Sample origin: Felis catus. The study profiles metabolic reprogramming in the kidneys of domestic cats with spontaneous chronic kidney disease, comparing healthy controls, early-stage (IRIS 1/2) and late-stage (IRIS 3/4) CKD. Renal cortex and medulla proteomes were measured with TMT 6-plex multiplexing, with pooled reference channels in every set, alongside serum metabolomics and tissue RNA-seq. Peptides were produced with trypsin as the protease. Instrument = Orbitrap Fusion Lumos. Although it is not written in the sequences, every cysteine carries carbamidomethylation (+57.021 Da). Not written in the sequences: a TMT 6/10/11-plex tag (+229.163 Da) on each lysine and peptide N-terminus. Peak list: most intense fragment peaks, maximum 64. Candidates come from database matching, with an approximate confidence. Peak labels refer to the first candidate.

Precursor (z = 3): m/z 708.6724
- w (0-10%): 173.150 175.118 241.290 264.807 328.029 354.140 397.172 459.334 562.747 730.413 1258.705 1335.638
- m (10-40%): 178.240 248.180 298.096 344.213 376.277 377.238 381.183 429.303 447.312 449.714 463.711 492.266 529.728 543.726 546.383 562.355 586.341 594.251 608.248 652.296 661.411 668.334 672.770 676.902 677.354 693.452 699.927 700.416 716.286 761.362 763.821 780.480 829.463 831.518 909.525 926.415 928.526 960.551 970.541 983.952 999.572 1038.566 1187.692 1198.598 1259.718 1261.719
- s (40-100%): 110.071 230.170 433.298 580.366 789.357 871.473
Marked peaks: imm(H) 110.071 | intact tag 230.170 | int CH 298.096 | y1 376.277 | b1 377.238 | y2 433.298 | b5²⁺ 463.711 | b2 492.266 | b6²⁺ 543.726 | y3-H2O 562.355 | y3 580.366 | b7²⁺ 608.248 | b3 652.296 | y9²⁺ 668.334 | b8²⁺ 672.770 | y4 693.452 | b9²⁺ 716.286 | a4 761.362 | b10-H2O²⁺ 763.821 | y5 780.480 | b4 789.357 | y6 909.525 | b5 926.415 | y7 1038.566 | y8 1198.598
Peptide call: FDCHHCEESLFGK 99%
Molecular formula: C87[13C]8H140N22[15N]2O27S2
Monoisotopic mass: 2122.9970 Da
Share of listed intensity explained: 60%
Organism: Felis catus
Neutral mass: 2122.995 Da